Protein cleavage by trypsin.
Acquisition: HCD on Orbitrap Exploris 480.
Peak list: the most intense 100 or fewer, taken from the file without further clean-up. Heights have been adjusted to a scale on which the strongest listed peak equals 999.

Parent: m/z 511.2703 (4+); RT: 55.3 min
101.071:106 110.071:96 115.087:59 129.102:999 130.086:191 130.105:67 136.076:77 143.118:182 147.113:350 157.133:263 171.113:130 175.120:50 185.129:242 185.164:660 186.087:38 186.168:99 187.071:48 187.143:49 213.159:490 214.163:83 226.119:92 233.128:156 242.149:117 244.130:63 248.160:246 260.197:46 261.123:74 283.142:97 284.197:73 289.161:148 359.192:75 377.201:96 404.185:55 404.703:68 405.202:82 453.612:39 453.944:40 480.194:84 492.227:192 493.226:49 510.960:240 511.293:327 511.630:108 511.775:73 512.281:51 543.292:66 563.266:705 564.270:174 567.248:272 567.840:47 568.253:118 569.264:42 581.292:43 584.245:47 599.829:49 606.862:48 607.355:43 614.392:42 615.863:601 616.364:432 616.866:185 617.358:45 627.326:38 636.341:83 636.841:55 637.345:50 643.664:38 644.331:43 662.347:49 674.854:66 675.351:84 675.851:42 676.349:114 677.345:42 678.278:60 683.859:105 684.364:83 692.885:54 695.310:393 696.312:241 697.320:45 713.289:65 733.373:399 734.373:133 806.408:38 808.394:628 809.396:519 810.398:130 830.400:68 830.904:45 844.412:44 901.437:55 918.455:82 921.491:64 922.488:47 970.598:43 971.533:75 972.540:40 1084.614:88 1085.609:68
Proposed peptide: IAVVHDKTPYGQGLADETK 99%
Elemental formula: C90H144N24O30 | Bond coverage: 12 of 18 | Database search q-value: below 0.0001 | Residues whose order the peaks leave open: H5-Y10, G11-Q12
Assignments: immonium Q at 101.07; immonium H at 110.07; y1-18 at 129.10; y1-17 at 130.09; y1-18 M+1 at 130.11; immonium Y at 136.08; y1 at 147.11; a2 at 157.13; b2 at 185.13; internal GLA at 242.15; y2 at 248.16; b3 at 284.20; y3-18 at 359.19; y3 at 377.20; y4 at 492.23; y4 M+1 at 493.23; y5 at 563.27; y5 M+1 at 564.27; y18^3 at 643.66; b13-18^2 at 674.85; b13-17^2 at 675.35; b13-17^2 M+1 at 675.85; y6 at 676.35; b13^2 at 683.86; b13^2 M+1 at 684.36; y7 at 733.37; y7 M+1 at 734.37; y15^2 at 830.40; y15^2 M+1 at 830.90; y8-17 at 844.41; y9-17 at 901.44; y9 at 918.46
Likely co-fragmented peptide: VIIQYDNR (2+), giving y1 at 175.12; b2 at 213.16; y2 at 289.16; y3 at 404.19; y4 at 567.25; y5 at 695.31; y6 at 808.39